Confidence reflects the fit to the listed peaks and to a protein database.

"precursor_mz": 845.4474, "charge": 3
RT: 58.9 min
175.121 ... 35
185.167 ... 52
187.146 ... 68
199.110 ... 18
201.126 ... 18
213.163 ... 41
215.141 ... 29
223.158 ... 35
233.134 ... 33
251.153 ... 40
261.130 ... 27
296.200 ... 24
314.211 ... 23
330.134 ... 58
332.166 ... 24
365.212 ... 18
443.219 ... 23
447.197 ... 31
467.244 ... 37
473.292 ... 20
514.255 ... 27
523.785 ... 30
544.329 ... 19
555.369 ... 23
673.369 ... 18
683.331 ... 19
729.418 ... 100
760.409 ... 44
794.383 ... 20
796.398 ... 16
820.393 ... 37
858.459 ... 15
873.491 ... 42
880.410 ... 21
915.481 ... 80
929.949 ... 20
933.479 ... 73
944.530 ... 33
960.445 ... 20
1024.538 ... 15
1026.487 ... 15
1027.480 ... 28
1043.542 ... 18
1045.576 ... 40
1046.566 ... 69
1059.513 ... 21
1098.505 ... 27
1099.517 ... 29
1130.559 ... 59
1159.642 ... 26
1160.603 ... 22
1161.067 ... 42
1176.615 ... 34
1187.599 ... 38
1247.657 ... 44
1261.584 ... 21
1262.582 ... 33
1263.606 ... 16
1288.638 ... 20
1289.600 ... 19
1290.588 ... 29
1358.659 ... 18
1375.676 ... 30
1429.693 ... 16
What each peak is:
ion	m/z
y7	729.418
y9	915.481
b8	933.479
b9	1046.566
b2	251.153
y12	1187.599
b8++	467.244
b7	820.393
y1	175.121
a2	223.158
b9++	523.785
y14	1375.676
b10	1159.642
ILS-H2O internal	296.200
ILS internal	314.211
y13	1288.638
PDDELL internal	683.331
y14-NH3	1358.659
y10	1043.542
y7++	365.212
y8	858.459
Possible identities: {"HIPDDELLILSTGSQGEPMAALAR": "99%"}
Molecular formula: C109H180N30O37S; Precursor error: +14.1 ppm; Share of listed intensity explained: 39%; Cleavages seen: 12 of 23; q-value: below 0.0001; Observed mass: 2533.320 Da; Order not fixed by the main ion series: H1-I2, P3-L7, G13-S14, P18-A23

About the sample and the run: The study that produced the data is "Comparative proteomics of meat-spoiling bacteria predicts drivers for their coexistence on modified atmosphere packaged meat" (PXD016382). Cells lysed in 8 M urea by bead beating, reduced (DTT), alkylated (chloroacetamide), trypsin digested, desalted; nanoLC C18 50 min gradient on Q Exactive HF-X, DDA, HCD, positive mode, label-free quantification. Digestion enzyme: trypsin. Instrument: Q Exactive HF-X (fragmentation by HCD).